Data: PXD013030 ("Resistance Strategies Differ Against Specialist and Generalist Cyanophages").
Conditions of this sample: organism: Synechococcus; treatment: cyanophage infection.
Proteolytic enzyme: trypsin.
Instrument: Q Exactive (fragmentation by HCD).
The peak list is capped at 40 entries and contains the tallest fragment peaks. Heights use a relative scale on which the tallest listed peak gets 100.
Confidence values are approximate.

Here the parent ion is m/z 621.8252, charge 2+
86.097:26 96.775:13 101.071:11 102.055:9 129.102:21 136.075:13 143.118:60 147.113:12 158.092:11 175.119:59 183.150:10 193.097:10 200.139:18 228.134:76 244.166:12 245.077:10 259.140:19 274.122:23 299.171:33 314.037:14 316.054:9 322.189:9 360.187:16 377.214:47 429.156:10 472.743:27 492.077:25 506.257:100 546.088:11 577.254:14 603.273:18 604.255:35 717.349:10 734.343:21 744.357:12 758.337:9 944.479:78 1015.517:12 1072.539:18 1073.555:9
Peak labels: imm L/I (86.097); imm Q (101.071); imm E (102.055); a1 (143.118); y1-NH3 (158.092); y1 (175.119); a2 (200.139); b2 (228.134); b3 (299.171); y8²⁺ (472.743); y6 (734.343); y8 (944.479); y9 (1015.517); y10 (1072.539)
ID: [Carbamidomethyl]-IGAPLTESNQR - good
Intensity explained: 48%; Residues the ladder does not order: P4-L5, T6-Q10